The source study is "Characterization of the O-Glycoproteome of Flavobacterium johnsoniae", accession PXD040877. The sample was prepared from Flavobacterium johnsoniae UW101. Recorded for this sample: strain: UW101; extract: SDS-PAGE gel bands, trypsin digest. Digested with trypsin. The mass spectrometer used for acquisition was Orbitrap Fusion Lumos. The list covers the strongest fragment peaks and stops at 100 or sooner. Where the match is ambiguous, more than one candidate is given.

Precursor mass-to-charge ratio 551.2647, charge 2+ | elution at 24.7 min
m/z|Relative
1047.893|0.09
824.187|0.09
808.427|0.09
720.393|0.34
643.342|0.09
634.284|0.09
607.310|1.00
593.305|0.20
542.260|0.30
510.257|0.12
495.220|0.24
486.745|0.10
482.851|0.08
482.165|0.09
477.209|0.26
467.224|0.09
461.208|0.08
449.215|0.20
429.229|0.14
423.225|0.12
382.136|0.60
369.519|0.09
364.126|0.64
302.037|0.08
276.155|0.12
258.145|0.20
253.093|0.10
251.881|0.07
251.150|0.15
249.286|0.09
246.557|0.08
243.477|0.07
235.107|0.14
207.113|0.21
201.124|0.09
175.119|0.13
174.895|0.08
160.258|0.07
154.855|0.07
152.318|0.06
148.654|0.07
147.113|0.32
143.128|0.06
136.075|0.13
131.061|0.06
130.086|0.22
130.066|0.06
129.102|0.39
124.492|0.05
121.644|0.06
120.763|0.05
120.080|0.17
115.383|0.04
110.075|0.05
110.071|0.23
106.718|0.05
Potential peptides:
1. EDHLPSFEK, 99%
Modified residues: none
Elemental formula: C49H72N12O17
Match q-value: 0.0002
From protein: Candidate beta-glycosidase Glycoside hydrolase family 3 (Fjoh_2042, A5FI94)
Protein's organism: Flavobacterium johnsoniae
Residues whose order the peaks leave open: none
Ion assignments: {"y1": 147.11, "y2": 276.16, "y3": 423.23, "y4": 510.26, "y5": 607.31, "y6": 720.39, "y7²⁺": 429.23, "y8²⁺": 486.75, "b3": 382.14, "b4": 495.22, "y1-H2O": 129.10, "y1-NH3": 130.09, "y2-H2O": 258.15, "b3-H2O": 364.13, "b4-H2O": 477.21, "a4": 467.22, "precursor-H2O²⁺": 542.26, "internal SF-CO": 207.11, "internal SF": 235.11, "internal HL": 251.15, "internal DH": 253.09, "imm(H)": 110.07, "imm(F)": 120.08}